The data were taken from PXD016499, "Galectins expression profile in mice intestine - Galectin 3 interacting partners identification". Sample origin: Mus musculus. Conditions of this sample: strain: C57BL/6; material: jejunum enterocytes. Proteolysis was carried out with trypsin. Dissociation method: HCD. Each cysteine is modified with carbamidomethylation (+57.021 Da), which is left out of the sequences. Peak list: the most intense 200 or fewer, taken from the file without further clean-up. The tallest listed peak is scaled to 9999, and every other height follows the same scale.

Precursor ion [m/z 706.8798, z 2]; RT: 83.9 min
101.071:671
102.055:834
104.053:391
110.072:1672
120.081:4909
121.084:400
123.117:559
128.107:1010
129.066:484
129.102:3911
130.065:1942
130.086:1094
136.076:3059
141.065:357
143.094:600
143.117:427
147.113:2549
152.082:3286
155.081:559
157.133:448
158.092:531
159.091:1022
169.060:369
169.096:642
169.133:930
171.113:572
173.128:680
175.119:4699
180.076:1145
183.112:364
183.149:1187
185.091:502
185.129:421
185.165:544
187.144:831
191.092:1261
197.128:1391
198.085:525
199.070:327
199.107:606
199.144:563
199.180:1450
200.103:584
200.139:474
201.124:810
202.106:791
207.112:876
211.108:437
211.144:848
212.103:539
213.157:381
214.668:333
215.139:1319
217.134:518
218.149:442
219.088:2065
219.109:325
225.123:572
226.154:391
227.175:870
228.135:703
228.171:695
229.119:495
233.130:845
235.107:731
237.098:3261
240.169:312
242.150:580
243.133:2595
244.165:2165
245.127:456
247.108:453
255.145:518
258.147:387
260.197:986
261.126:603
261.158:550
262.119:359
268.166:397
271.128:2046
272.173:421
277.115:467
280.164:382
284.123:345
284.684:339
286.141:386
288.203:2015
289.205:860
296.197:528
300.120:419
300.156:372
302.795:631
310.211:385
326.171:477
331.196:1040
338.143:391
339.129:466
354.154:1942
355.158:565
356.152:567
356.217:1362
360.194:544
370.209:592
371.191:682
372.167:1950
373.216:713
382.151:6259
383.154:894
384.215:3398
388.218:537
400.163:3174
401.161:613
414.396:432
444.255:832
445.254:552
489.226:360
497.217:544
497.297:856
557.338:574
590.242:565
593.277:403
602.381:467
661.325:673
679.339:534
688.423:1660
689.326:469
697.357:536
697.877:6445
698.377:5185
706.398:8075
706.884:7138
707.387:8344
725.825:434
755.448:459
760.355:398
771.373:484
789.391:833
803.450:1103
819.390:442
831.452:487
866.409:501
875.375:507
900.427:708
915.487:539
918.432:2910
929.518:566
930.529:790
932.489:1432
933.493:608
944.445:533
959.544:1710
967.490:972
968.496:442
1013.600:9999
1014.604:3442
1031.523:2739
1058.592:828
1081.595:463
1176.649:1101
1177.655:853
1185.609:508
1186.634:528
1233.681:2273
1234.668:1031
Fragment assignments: 110.072 (imm(H)), 136.076 (imm(Y)), 152.082 (a1), 158.092 (y1-NH3), 175.119 (y1), 180.076 (b1), 219.088 (b2-H2O), 237.098 (b2), 245.127 (y2-NH3), 326.171 (internal PID), 354.154 (b6-H2O^2+), 372.167 (a3), 382.151 (b3-H2O), 383.154 (b3-H2O isotope), 400.163 (b3), 444.255 (y4-H2O), 497.217 (b4), 557.338 (y5-H2O), 688.423 (y6), 697.877 (prec-H2O^2+), 698.377 (prec-H2O^2+ isotope), 706.884 (prec^2+), 707.387 (prec^2+ isotope), 803.450 (y7), 1013.600 (y9), 1014.604 (y9 isotope), 1176.649 (y10), 1177.655 (y10 isotope), 1233.681 (y11)
Suggested sequence: (ac)-HGYPIDLLLSSR
Estimated confidence: high
Modified residues: acetylation on the N-terminus
Elemental formula: C64H101N17O19
Theoretical neutral mass: 1411.7460 Da
Mass error: -0.6 ppm
Explained intensity: 42%
Backbone bonds with an ion: 7 of 11
Residues whose order the peaks leave open: L7-S11